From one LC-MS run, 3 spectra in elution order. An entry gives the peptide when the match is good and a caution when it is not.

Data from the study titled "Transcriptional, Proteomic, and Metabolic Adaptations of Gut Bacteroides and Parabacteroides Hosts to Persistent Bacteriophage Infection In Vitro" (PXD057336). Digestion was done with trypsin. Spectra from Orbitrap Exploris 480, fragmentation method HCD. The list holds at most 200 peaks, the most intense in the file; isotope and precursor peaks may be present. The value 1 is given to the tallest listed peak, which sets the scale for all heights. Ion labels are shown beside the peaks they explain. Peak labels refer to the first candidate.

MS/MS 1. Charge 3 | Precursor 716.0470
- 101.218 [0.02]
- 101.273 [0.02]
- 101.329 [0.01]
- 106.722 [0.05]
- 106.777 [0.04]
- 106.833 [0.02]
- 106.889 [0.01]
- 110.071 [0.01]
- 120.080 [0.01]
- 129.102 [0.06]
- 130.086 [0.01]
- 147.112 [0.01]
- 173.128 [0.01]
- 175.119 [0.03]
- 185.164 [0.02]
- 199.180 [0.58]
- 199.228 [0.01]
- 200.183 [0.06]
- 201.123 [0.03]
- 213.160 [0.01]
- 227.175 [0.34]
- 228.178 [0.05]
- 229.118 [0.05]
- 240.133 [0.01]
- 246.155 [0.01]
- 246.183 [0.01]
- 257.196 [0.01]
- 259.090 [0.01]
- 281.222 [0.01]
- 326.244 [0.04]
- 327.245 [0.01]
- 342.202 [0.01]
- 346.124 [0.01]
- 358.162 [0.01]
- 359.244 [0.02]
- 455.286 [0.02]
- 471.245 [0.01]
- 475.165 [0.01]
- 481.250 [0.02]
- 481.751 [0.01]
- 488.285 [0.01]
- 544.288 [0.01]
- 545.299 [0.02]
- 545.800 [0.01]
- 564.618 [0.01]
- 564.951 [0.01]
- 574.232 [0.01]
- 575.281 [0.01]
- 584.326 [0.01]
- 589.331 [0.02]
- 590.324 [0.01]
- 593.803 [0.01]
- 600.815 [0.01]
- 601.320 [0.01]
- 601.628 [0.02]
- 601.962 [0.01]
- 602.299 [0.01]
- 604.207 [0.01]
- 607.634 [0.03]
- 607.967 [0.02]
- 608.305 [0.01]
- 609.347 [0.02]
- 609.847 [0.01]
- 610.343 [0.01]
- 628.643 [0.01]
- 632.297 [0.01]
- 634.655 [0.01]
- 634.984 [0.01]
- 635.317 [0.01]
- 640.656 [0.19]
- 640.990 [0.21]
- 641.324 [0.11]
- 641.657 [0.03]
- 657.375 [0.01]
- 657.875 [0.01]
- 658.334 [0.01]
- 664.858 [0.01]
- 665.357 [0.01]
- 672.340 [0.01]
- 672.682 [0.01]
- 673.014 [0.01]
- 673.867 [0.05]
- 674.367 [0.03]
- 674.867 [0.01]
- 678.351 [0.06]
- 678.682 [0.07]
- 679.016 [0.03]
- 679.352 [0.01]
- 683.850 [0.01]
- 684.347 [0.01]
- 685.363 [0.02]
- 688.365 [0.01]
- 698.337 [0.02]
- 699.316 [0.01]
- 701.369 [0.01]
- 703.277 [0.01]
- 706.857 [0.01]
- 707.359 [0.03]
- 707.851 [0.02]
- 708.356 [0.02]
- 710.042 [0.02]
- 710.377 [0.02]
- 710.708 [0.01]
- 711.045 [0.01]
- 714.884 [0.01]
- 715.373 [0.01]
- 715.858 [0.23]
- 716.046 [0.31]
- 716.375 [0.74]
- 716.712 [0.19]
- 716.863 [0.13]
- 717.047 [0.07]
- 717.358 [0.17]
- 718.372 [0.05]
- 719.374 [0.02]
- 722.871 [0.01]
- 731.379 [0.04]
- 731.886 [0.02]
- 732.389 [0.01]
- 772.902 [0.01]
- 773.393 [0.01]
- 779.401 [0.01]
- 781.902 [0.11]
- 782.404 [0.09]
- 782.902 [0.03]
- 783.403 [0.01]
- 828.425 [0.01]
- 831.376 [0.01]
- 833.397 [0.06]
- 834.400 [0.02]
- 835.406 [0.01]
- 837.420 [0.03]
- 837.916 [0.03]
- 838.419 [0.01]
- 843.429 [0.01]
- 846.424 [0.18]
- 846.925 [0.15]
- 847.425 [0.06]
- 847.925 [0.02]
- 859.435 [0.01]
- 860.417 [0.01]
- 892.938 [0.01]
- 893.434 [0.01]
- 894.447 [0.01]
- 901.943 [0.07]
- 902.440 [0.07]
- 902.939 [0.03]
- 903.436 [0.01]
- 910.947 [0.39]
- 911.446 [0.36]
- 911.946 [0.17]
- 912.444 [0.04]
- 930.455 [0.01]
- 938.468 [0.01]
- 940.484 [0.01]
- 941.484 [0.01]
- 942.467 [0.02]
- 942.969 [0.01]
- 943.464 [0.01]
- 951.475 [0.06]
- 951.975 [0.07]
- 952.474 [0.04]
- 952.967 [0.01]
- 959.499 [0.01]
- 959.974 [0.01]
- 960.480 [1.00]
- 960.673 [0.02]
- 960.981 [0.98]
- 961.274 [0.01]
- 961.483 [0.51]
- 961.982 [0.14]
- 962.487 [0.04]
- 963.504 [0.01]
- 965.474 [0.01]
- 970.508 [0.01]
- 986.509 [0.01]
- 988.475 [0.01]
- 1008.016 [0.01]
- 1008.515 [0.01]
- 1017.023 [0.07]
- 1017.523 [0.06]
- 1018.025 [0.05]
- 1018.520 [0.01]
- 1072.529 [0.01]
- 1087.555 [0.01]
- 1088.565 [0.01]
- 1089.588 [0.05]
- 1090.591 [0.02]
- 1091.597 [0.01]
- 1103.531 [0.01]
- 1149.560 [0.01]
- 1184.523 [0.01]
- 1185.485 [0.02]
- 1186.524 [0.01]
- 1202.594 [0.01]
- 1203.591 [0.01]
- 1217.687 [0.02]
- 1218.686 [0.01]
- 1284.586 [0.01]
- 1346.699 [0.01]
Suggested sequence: not identified

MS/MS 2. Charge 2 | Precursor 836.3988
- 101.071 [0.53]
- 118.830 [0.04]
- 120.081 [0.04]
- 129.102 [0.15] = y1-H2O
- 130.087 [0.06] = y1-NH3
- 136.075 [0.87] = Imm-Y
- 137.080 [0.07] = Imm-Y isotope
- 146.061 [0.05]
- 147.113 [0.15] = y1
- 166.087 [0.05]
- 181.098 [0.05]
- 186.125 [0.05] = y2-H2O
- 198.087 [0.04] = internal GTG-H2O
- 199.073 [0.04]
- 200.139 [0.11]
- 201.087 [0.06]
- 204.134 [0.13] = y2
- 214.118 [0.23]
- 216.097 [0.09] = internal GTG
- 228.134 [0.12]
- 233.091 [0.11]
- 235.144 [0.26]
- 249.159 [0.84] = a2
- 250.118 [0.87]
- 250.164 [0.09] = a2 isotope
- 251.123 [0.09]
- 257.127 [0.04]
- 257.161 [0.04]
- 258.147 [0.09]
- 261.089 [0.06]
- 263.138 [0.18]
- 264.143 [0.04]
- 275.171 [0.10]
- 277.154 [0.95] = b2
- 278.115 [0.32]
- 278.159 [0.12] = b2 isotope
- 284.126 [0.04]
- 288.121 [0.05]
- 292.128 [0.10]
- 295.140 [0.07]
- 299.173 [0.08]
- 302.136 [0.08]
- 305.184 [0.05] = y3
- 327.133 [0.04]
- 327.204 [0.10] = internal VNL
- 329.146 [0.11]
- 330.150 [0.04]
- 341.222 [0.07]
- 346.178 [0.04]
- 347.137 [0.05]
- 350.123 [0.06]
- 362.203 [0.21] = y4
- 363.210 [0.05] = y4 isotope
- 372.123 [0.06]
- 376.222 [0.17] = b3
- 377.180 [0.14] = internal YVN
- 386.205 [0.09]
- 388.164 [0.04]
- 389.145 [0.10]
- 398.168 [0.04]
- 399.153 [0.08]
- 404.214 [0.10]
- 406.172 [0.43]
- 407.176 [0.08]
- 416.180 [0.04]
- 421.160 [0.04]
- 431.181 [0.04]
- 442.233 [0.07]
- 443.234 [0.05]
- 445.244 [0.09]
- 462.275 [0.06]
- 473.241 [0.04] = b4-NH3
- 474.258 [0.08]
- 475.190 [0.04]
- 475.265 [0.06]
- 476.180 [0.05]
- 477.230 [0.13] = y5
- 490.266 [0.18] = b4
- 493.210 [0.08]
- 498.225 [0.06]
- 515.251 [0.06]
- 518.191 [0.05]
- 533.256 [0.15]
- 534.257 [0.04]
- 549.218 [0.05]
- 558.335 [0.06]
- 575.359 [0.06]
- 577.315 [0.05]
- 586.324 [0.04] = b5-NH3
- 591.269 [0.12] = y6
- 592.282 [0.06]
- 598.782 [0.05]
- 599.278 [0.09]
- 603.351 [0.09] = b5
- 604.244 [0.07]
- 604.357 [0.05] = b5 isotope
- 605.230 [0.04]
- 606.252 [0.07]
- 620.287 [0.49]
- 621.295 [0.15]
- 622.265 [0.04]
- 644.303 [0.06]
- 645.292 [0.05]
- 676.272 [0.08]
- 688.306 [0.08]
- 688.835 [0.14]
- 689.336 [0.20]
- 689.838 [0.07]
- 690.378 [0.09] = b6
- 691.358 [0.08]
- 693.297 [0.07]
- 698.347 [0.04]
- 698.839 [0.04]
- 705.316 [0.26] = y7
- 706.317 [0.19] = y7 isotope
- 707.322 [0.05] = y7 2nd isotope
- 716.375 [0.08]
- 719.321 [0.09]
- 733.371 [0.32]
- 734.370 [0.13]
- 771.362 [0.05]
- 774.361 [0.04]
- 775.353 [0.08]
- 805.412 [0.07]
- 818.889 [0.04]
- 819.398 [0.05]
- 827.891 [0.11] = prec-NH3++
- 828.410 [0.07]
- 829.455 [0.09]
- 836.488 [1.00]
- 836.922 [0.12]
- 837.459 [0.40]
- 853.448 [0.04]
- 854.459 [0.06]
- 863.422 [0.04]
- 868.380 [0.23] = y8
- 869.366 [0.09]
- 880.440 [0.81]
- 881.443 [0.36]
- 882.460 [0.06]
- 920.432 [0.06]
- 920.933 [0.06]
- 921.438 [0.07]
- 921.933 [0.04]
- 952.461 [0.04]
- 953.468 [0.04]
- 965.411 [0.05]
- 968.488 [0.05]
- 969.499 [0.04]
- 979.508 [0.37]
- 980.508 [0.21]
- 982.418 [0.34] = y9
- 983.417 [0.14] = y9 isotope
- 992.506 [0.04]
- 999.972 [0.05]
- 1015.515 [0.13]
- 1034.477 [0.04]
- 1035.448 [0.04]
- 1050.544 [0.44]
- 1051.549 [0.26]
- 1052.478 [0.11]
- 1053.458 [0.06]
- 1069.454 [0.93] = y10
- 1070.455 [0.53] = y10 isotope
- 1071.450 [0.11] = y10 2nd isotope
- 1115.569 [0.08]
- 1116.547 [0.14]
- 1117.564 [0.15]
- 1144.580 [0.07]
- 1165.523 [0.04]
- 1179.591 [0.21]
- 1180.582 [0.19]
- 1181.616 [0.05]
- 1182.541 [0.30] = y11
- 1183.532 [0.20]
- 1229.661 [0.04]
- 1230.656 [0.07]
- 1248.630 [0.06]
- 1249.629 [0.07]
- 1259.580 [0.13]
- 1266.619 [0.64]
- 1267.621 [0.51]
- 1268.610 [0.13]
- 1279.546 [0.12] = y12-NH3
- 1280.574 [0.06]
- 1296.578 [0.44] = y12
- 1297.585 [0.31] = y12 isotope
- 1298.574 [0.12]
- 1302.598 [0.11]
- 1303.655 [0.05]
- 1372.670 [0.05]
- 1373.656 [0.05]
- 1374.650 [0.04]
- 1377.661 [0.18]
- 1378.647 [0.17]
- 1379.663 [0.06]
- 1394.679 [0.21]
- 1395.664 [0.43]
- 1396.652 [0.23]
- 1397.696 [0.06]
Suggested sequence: LYVNLSNYNNDGTGK
Conf.: 99%
Alternatives: none in contention
Mods: none
Another precursor seems to contribute: NYQSEAVFLSEEQK, 2+, precursor 836.40. Ions: 275.171 y2 | 278.115 b2 | 404.214 y3 | 406.172 b3 | 533.256 y4 | 620.287 y5 | 733.371 y6 | 880.440 y7 | 979.508 y8 | 1050.544 y9 | 1179.591 y10 | 1266.619 y11 | 1394.679 y12

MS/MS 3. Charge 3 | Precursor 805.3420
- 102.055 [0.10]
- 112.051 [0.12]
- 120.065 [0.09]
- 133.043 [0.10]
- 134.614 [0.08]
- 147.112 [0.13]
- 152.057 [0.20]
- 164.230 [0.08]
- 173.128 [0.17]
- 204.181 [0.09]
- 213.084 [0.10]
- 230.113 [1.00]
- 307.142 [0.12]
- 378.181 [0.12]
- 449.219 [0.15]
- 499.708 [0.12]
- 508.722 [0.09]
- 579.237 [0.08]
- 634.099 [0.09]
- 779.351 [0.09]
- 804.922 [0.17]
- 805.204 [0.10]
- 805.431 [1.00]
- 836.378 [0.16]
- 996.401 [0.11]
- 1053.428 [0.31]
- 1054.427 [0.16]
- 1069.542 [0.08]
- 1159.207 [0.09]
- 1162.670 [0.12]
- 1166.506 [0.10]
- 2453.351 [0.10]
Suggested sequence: no peptide assigned